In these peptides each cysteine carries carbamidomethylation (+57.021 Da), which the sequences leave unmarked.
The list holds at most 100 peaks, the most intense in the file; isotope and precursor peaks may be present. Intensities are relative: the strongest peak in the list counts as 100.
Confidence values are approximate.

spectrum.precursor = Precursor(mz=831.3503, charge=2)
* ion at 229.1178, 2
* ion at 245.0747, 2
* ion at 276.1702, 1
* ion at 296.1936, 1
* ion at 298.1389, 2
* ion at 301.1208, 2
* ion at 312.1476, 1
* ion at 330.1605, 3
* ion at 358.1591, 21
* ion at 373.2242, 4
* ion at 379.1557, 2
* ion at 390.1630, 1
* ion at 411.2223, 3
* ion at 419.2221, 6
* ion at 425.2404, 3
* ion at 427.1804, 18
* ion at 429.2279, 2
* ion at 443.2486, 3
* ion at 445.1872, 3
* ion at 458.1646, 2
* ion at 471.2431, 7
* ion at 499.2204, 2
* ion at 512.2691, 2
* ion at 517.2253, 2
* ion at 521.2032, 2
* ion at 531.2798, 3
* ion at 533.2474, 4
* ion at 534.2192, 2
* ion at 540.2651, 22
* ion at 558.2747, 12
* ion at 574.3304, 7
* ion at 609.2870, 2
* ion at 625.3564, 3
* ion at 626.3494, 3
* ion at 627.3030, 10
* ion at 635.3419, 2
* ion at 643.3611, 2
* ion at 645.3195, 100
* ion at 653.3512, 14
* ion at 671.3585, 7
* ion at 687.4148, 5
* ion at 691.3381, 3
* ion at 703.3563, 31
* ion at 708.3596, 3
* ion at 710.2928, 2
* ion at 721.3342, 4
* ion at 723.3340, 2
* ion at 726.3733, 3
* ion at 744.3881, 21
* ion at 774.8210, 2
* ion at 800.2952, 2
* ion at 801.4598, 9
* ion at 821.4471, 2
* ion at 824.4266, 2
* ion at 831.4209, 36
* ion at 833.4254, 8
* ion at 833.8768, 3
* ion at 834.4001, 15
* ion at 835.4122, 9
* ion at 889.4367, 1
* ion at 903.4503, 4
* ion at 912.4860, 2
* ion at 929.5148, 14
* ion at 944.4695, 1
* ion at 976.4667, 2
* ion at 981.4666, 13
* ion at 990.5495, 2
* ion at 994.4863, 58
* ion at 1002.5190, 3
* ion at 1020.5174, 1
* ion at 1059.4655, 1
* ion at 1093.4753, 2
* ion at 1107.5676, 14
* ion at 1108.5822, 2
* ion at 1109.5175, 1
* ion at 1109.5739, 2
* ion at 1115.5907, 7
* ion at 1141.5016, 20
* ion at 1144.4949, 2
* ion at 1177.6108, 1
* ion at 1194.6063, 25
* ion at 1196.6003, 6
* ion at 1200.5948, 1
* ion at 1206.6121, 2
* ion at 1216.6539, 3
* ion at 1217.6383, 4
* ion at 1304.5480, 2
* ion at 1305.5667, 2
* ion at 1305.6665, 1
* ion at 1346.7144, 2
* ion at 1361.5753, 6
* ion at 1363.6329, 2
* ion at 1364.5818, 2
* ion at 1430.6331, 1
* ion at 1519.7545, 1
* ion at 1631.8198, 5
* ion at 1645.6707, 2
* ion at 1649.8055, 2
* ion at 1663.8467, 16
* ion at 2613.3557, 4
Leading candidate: NGEGYCFMGLCPTR - 0.99
Elemental formula: C69H104N20O22S3
Monoisotopic mass: 1660.6796 Da
Bond coverage: 9 of 13
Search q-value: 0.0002
Protein's organism: Mus musculus
Order not fixed by the main ion series: N1-E3, G9-L10, T13-R14
Assigned peaks: 276.1702 = y2, 301.1208 = b3, 373.2242 = y3, 521.2032 = b5, 533.2474 = y4, 703.3563 = y6, 834.4001 = y7, 981.4666 = y8, 1141.5016 = y9, 1304.5480 = y10, 1361.5753 = y11

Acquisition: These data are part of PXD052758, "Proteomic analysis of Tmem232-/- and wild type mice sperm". Organism of origin: Mus musculus. The sample: material: sperm from caudal epididymis; time: 8 weeks old; multiplexed genotypes: Tmem232 knockout and wild type. Protease for the digest: trypsin. Note that the instrument was timsTOF Pro. Fragment peaks have been charge-reduced to 1+ wherever their charge could be determined.